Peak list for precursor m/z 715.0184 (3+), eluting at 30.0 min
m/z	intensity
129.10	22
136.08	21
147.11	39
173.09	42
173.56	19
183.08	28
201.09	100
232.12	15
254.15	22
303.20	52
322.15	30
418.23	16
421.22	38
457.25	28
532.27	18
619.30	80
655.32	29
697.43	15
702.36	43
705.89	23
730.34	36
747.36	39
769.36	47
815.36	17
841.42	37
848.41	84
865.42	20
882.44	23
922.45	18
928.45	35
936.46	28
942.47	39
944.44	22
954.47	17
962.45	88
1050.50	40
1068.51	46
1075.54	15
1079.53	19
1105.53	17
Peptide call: EAVPSHVYANLNTQSNDGVK (99%)
PTMs: none
Molecular formula: C91H143N27O33
Calculated mass: 2142.0342 Da
Explained intensity: 74%
Bond coverage: 12 of 19
Observed mass: 2142.033 Da
Assignments: [(129.10, "y1-H2O"), (136.08, "imm Y"), (147.11, "y1"), (173.09, "a2"), (183.08, "b2-H2O"), (201.09, "b2"), (303.20, "y3"), (322.15, "int PSH"), (418.23, "y4"), (421.22, "int VPSH"), (532.27, "y5"), (619.30, "y6"), (655.32, "int PSHVYA"), (702.36, "b7-H2O"), (730.34, "y7-NH3"), (747.36, "y7"), (848.41, "y8"), (865.42, "b8-H2O"), (922.45, "y17++"), (936.46, "b9-H2O"), (944.44, "y9-H2O"), (954.47, "b9"), (962.45, "y9"), (1050.50, "b10-H2O"), (1068.51, "b10"), (1075.54, "y10")]

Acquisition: The enzyme used for digestion was trypsin. MS/MS acquired on Orbitrap Fusion.